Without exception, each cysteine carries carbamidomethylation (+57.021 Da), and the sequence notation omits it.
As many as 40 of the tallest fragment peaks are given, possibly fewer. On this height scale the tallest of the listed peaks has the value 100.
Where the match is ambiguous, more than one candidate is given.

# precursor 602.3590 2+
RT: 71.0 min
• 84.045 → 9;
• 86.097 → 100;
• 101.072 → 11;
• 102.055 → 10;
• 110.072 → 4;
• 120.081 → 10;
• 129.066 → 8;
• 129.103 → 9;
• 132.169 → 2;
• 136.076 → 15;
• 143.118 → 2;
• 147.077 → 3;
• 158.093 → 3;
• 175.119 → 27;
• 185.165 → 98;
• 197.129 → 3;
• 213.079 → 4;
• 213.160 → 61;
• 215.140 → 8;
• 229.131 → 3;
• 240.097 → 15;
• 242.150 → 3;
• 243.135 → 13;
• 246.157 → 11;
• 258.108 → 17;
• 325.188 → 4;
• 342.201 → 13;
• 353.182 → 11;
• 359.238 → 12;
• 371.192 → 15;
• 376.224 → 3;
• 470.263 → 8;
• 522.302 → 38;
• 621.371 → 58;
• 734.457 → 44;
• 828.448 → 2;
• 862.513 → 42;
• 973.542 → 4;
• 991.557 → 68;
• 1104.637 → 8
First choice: VLEQIVYLAR
Certainty: 99%
Theoretical neutral mass: 1202.7023 Da | Intensity explained: 94% | Stretches of unproven order: none
Fragment ions: imm. L/I 86.097, a2 185.165, y8 991.557, b2 213.160, y5 621.371, y6 734.457, y7 862.513, y4 522.302, y1 175.119, int. EQ 258.108, imm. Y 136.076, int. LEQ 371.192, int. EQ-H2O 240.097, int. LE 243.135, b3 342.201, y3 359.238, imm. Q 101.072, y2 246.157, int. LEQ-H2O 353.182, imm. E 102.055, imm. E-H2O 84.045, int. LE-CO 215.140, y9 1104.637, b4 470.263, y8-H2O 973.542, y1-NH3 158.093, int. IVY 376.224, y2-NH3 229.131, int. QI 242.150, b7-NH3 828.448

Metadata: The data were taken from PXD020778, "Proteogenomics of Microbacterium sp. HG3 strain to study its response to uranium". Material from Microbacterium sp. was analysed. For digestion, trypsin was used. The instrument was Q Exactive HF.